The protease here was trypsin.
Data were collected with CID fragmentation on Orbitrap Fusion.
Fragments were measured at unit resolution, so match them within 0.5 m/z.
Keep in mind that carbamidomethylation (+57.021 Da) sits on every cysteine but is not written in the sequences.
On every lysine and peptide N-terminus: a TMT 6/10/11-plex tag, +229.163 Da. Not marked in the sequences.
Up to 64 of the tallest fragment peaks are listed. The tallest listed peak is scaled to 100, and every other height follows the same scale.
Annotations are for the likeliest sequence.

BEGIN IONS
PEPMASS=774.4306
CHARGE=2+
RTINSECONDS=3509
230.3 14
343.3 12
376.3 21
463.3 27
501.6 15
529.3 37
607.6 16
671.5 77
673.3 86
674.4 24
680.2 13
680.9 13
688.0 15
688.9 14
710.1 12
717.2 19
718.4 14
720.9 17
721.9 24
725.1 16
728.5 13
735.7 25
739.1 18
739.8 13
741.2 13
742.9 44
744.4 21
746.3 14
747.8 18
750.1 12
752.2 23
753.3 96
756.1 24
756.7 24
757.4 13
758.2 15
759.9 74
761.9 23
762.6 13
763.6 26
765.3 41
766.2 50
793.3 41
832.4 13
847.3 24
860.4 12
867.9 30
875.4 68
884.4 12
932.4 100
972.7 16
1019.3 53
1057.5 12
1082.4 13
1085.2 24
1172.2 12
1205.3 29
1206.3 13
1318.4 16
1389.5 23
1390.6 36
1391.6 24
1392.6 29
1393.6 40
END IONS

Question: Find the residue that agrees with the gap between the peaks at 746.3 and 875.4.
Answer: The difference is 129.1, which corresponds to glutamate (E), residue mass 129.0.

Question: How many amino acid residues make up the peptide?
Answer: The peptide has 10 residues.

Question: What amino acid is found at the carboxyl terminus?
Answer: Lysine, K.

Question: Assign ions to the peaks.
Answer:
m/z 376.3: y1 +K
m/z 463.3: y2 +S
m/z 673.3: y4 +PI
m/z 1019.3: y7 +GCE
m/z 1205.3: y9 +GE
m/z 343.3: b1 +L
m/z 529.3: b3 +GE
m/z 746.3: b5 +GC
m/z 875.4: b6 +E
m/z 765.3: prec-H2O²⁺
m/z 766.2: prec-NH3²⁺
m/z 674.4: y4 iso1
m/z 1206.3: y9 iso1

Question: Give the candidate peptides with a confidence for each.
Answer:
#1 LGEGCEPISK (0.99)